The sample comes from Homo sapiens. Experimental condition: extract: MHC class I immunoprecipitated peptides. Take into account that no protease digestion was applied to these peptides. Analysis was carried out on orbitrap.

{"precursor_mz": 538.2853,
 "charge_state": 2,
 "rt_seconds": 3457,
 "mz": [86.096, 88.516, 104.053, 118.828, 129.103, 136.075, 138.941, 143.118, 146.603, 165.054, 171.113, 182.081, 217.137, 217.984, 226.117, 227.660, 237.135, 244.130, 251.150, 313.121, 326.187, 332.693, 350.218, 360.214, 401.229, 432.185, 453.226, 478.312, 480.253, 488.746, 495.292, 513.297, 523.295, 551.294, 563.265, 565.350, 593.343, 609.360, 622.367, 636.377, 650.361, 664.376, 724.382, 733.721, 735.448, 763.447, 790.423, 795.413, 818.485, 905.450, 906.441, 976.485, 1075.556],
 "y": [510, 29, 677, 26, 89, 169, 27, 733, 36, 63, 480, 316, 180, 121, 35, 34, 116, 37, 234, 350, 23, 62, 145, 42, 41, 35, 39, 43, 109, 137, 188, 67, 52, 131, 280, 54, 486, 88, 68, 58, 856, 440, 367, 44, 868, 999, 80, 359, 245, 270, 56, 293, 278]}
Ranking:
1. VADKVHLMY, very strong, 99%
Elemental formula: C49H78N12O13S | Bonds covered: 7 of 8 | Precursor neutral mass: 1074.556 Da
Fragment matches: 86.10: immonium L/I; 104.05: immonium M; 136.08: immonium Y; 143.12: a2; 171.11: b2; 182.08: y1; 237.14: internal-VH; 244.13: internal-DK; 251.15: internal-HL; 313.12: y2; 350.22: internal-VHL; 453.23: y7++; 478.31: internal-KVHL; 480.25: internal-DKVH; 488.75: y8++; 495.29: b5-H2O; 513.30: b5; 563.27: y4; 622.37: a6; 650.36: b6; 735.45: a7; 763.45: b7; 790.42: y6; 905.45: y7; 976.49: y8; 1075.56: prec